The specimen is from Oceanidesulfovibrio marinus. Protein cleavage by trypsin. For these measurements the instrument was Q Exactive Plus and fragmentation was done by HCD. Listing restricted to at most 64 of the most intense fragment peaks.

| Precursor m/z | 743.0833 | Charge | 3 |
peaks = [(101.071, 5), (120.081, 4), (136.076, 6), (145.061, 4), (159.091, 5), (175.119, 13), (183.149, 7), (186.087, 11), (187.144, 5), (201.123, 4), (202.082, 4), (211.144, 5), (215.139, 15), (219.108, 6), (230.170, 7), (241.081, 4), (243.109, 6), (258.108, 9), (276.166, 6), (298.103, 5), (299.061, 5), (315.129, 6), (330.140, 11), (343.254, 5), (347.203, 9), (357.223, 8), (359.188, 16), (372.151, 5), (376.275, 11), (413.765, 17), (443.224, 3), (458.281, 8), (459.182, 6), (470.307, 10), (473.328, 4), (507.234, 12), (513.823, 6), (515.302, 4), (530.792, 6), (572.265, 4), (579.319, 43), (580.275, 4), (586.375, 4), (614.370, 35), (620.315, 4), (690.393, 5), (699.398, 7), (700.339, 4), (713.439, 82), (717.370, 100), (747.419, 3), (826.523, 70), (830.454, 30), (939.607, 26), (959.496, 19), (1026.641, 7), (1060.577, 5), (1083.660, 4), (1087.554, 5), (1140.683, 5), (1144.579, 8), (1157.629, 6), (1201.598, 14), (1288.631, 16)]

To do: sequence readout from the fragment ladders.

The neutral mass of the precursor (m/z 743.0833, 3+) is 2226.228 Da.

y ladder, starting at 19.018 for water plus a proton, read from the C-terminus:
y1 175.119: +156.101 = R
y2 276.166: +101.047 = T
y3 347.203: +71.037 = A
y4 507.234: +160.031 = C(+57.02)
y5 620.315: +113.081 = L/I
y6 717.370: +97.055 = P
y7 830.454: +113.084 = L/I
y8 959.496: +129.042 = E
y9 1087.554: +128.058 = Q
y10 1144.579: +57.025 = G
y11 1201.598: +57.019 = G
y12 1288.631: +87.033 = S
Taking the last y ion from MH+ leaves 938.60 = an open gap

b ions read from the N-terminal end; the starting point is a proton (1.007):
b1 343.254: +342.247 = L/I with the terminal +229.16
b2 458.281: +115.027 = D
b3 515.302: +57.021 = G
b4 614.370: +99.068 = V
b5 713.439: +99.069 = V
b6 826.523: +113.084 = L/I
b7 939.607: +113.084 = L/I
b8 1026.641: +87.034 = S
b9 1083.660: +57.019 = G
b10 1140.683: +57.023 = G

The matching peptide is [+229.1629]-IDGVVLLSGGQELPLC[+57.0215]ATR; 2226.224 Da is its calculated mass. The steps do not tell L from I, so the letters chosen there are not shown by the ladders.

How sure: confident
Labelled peaks: y(1) = 175.119; y(2) = 276.166; y(3) = 347.203; y(4) = 507.234; y(5) = 620.315; y(6) = 717.370; y(6)²⁺ = 359.188; y(7) = 830.454; y(8) = 959.496; y(9) = 1087.554; y(10) = 1144.579; y(11) = 1201.598; y(12) = 1288.631; b(1) = 343.254; b(2) = 458.281; b(3) = 515.302; b(4) = 614.370; b(5) = 713.439; b(6) = 826.523; b(7) = 939.607; b(8) = 1026.641; b(9) = 1083.660; b(10) = 1140.683; y(6)-NH3 = 700.339; a(4) = 586.375; int SG = 145.061; int LP-CO = 183.149; int GQ = 186.087; int LS = 201.123; int SGG = 202.082; int LP = 211.144; int GGQ = 243.109; int QE = 258.108; int GQE = 315.129; int SGGQ = 330.140; int GGQE = 372.151; Imm-Q = 101.071; cleaved tag = 230.170